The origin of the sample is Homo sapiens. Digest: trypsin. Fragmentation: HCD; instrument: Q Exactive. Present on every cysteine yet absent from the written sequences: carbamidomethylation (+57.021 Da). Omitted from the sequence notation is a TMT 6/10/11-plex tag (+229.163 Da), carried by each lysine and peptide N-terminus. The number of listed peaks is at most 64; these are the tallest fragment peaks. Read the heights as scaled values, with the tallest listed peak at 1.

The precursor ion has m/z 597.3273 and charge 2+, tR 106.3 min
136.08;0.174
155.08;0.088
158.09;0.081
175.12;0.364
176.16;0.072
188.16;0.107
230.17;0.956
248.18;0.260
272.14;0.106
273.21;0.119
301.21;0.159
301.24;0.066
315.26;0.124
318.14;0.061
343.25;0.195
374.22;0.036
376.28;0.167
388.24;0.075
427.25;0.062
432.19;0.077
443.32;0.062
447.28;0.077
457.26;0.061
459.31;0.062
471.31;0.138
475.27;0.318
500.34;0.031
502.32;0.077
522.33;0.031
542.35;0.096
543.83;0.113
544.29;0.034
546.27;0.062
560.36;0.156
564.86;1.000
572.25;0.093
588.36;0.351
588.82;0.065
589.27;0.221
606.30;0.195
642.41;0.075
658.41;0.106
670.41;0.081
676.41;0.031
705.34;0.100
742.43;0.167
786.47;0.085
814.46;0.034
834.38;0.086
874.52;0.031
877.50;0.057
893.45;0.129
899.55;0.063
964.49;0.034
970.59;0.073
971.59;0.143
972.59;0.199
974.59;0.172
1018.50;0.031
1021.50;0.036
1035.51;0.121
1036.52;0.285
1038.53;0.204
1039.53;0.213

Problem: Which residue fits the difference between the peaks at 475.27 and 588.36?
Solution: gap=113.09; residue=leucine or isoleucine (L/I); residue mass=113.08

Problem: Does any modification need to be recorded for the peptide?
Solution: No modification to report.

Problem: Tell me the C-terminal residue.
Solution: R (arginine).

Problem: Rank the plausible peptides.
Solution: {"ASSIPGYNR": "high"}

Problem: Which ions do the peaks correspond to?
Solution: 136.08 is Y immonium; 158.09 is y(1)-17; 175.12 is y(1); 230.17 is intact tag; 272.14 is y(2)-17; 273.21 is a(1); 301.21 is b(1); 318.14 is internal PGY; 388.24 is b(2); 432.19 is internal PGYN; 447.28 is a(3); 457.26 is b(3)-18; 475.27 is b(3); 560.36 is a(4); 588.36 is b(4); 588.82 is p-17^2; 589.27 is y(5)-17; 606.30 is y(5); 742.43 is b(6); 893.45 is y(8)